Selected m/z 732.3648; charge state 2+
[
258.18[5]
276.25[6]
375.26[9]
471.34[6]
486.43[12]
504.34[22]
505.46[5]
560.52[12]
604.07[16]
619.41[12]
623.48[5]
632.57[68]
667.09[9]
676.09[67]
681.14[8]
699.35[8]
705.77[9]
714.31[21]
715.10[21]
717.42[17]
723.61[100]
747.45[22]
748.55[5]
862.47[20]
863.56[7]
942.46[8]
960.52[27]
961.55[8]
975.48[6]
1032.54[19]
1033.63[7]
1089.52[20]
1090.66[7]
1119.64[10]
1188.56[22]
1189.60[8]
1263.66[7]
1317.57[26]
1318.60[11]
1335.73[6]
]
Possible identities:
1) ISGSSGLDKDEVEK, high
PTMs: none | Chemical formula: C60H102N16O26 | Intensity explained: 87% | Bond coverage: 13 of 13 | Observed mass: 1462.715 Da | Termini: one end was not made by the enzyme | Residues the ladder does not order: none
Peaks accounted for: 276.25 y2 +EK; 375.26 y3 +V; 504.34 y4 +E; 619.41 y5 +D; 747.45 y6 +K; 862.47 y7 +D; 975.48 y8 +L; 1032.54 y9 +G; 1119.64 y10 +S; 560.52 y10^2+; 604.07 y11^2+ +S; 1263.66 y12 +G; 632.57 y12^2+; 676.09 y13^2+ +S; 717.42 b8; 960.52 b10 +KD; 1089.52 b11 +E; 1188.56 b12 +V; 1317.57 b13 +E; 623.48 y12-18^2+; 667.09 y13-18^2+; 471.34 b6-18; 699.35 b8-18; 942.46 b10-18; 723.61 p-18^2+; 505.46 y4 isotope; 748.55 y6 isotope; 863.56 y7 isotope; 961.55 b10 isotope; 1033.63 y9 isotope; 1090.66 b11 isotope; 1318.60 b13 isotope

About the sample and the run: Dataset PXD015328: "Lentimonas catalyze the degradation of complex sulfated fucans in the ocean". The study examines how the marine verrucomicrobium Lentimonas sp. CC4 degrades complex sulfated fucans from brown algae using a large plasmid carrying many glycoside hydrolases and sulfatases. Proteomes were compared across cultures grown in minimal medium on different carbon sources (iota-carrageenan, galactose, fucose, and sulfated fucans from two algae), in triplicate. The sample was digested using trypsin. MS/MS on LTQ Orbitrap, fragmentation by CID. Low-resolution MS/MS; allow 0.5 m/z on fragment masses.